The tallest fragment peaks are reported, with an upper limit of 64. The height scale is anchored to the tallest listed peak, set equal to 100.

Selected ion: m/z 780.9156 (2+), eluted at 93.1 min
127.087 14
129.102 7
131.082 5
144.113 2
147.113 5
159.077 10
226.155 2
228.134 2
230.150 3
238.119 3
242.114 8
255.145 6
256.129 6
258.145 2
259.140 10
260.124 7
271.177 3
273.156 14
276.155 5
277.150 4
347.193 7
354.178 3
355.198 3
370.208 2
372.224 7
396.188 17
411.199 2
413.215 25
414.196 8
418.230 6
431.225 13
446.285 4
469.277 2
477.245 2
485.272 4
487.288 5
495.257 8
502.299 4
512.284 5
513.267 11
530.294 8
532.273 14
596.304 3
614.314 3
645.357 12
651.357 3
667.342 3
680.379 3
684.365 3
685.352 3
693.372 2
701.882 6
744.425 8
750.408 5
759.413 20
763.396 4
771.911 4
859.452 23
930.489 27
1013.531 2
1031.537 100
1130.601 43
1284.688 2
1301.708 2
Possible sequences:
- SATK(+43.01)VTADVINAAEK [0.99]
Modifications: carbamylation on K4; Precursor error: +0.7 ppm; Intensity explained: 76%; Cleavages seen: 13 of 14; From protein: D-3-phosphoglycerate dehydrogenase (PHGDH, O43175); Precursor neutral mass: 1559.817 Da
Marked peaks: 1031.537 = y10, 1130.601 = y11, 930.489 = y9, 413.215 = b4-H2O, 859.452 = y8, 273.156 = TK(+43.01) internal, 532.273 = y5, 431.225 = b4, 645.357 = y6, 513.267 = b5-NH3, 159.077 = b2, 242.114 = b3-H2O, 744.425 = y7, 414.196 = b4-NH3, 530.294 = b5, 129.102 = y1-H2O, 260.124 = b3, 372.224 = TK(+43.01)V internal, 347.193 = y3, 418.230 = y4, 701.882 = y13++, 255.145 = TK(+43.01)-H2O internal, 147.113 = y1, 512.284 = b5-H2O, 276.155 = y2, 131.082 = a2, 502.299 = a5, 771.911 = p-H2O++, 651.357 = y12++, 684.365 = b7-H2O, 614.314 = b6-NH3, 685.352 = b7-NH3, 271.177 = K(+43.01)V internal, 258.145 = y2-H2O, 1013.531 = y10-H2O, 1301.708 = y12, 1284.688 = y12-NH3, 693.372 = y13-NH3++, 370.208 = INAA internal, 228.134 = IN internal

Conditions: The sample material stems from Homo sapiens. Sample conditions: material: cells; strain: 143B.TK- and its rho0 derivative (mixed); method: SILAC labelling, Q Exactive; silac mix: rho0 cells versus parental 143B.TK- cells. Proteins were subjected to digestion with trypsin. Peptides were fragmented with HCD.